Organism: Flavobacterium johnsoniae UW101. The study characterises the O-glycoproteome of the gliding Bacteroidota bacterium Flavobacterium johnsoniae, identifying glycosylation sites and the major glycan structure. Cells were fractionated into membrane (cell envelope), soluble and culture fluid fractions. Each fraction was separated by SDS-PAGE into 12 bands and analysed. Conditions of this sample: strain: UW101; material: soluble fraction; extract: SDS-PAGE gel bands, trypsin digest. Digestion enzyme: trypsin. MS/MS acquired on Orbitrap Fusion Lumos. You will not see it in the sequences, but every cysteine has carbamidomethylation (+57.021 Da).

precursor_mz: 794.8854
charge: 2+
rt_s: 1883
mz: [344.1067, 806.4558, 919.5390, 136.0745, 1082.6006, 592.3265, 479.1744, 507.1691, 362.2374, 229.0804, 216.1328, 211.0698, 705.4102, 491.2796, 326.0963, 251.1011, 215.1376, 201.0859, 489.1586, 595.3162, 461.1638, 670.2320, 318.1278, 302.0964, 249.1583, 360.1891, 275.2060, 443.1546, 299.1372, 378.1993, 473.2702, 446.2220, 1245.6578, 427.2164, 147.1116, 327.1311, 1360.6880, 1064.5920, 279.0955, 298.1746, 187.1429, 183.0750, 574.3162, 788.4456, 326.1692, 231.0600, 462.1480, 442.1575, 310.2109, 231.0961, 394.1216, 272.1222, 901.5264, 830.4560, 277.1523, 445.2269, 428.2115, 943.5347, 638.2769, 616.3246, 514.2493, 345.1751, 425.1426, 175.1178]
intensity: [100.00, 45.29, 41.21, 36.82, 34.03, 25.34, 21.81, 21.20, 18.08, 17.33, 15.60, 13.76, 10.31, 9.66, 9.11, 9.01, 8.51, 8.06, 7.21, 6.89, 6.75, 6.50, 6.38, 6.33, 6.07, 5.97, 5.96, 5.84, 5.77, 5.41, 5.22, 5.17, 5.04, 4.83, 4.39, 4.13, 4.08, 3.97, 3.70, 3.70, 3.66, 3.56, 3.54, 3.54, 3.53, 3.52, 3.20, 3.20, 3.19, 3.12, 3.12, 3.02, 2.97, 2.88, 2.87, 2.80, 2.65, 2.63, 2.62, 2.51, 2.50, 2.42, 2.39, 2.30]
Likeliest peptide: (ac)-ADDYYITITESKK
Certainty: 85%
Lower-ranked matches: anything else - 15%
Mods: acetylation on the N-terminus
Formula: C71H109N15O26
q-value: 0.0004
Taxon: Flavobacterium johnsoniae
Precursor neutral mass: 1587.756 Da
Stretches of unproven order: A1-D2
Matched peaks:
136.0745 → imm Y
147.1116 → y(1)
187.1429 → internal IT-CO
201.0859 → a(2)
211.0698 → b(2)-H2O
215.1376 → internal IT
216.1328 → internal SK
229.0804 → b(2)
231.0600 → internal DD
231.0961 → internal TE
249.1583 → internal YI-CO
251.1011 → internal DY-CO
275.2060 → y(2)
277.1523 → internal YI
279.0955 → internal DY
299.1372 → internal YY-CO
318.1278 → internal TES
326.0963 → b(3)-H2O
327.1311 → internal YY
344.1067 → b(3)
345.1751 → internal ESK
360.1891 → internal YIT-H2O
362.2374 → y(3)
378.1993 → internal YIT
394.1216 → internal DDY
442.1575 → internal DYY
445.2269 → internal TITE
446.2220 → internal TESK
473.2702 → y(4)-H2O
479.1744 → a(4)
489.1586 → b(4)-H2O
491.2796 → y(4)
507.1691 → b(4)
574.3162 → y(5)-H2O
592.3265 → y(5)
670.2320 → b(5)
705.4102 → y(6)
788.4456 → y(7)-H2O
806.4558 → y(7)
901.5264 → y(8)-H2O
919.5390 → y(8)
1064.5920 → y(9)-H2O
1082.6006 → y(9)
1245.6578 → y(10)
1360.6880 → y(11)